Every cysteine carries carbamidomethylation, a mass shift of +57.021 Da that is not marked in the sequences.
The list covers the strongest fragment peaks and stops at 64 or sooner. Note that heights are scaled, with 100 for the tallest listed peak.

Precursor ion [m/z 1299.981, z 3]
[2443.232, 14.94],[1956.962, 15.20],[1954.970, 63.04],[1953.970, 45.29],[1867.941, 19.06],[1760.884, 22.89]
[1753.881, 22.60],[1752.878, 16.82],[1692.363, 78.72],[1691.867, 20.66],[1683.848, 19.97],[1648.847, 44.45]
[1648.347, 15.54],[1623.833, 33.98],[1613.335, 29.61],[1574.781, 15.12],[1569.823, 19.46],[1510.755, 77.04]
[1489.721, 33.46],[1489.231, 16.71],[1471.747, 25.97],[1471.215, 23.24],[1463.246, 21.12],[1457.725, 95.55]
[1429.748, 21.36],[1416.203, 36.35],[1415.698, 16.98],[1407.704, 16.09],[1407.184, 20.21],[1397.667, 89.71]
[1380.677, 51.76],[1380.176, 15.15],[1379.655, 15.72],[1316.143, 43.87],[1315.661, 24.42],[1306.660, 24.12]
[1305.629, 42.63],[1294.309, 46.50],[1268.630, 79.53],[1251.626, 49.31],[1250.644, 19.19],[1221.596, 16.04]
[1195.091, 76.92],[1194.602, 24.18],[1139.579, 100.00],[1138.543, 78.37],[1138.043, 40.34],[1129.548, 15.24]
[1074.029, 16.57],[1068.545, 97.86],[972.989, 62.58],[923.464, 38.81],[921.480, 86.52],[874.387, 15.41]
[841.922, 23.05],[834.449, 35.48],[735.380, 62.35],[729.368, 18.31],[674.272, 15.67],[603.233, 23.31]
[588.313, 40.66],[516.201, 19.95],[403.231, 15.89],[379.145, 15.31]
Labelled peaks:
- 379.145: b3
- 403.231: y3
- 516.201: b4
- 588.313: y5
- 603.233: b5
- 674.272: b6
- 729.368: b13^2
- 735.380: y6
- 834.449: y7
- 841.922: b15^2
- 874.387: b8
- 921.480: y8
- 923.464: b16^2
- 972.989: b17^2
- 1068.545: y9
- 1129.548: b20-NH3^2
- 1138.043: b20^2
- 1138.543: b20^2 13C
- 1139.579: y10
- 1194.602: b21^2
- 1268.630: y11
- 1294.309: precursor-NH3^3
- 1306.660: b23-H2O^2
- 1315.661: b23^2
- 1379.655: y12-H2O
- 1380.176: b24^2
- 1397.667: y12
- 1407.184: b25-NH3^2
- 1415.698: b25^2
- 1416.203: b25^2 13C
- 1457.725: b13
- 1489.231: b26^2
- 1489.721: b26^2 13C
- 1510.755: y13
- 1623.833: y14
- 1648.347: y29^2
- 1648.847: y29^2 13C
- 1691.867: y30^2
- 1692.363: y30^2 13C
- 1752.878: y15
- 1753.881: y15 13C
- 1953.970: y17
- 1954.970: y17 13C
Putative peptide: FACHSASLTVRNLPQYVSNELLEEAFSVFGQVER, 99%
Molecular formula: C173H265N47O54S | Calculated monoisotopic mass: 3896.9156 Da | Intensity explained: 75% | Bond coverage: 21 of 33 | Residues the ladder does not order: F1-C3, S7-L8, T9-L13, P14-Q15, S18-N19, G30-Q31, V32-R34

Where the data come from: organism=Homo sapiens. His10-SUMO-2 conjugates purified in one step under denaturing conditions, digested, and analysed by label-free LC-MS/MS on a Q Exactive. Conditions of this sample: strain: U2OS; extract: His10-SUMO-2 conjugate purification (denaturing). The peptides result from digestion with trypsin. Note that fragmentation was by HCD.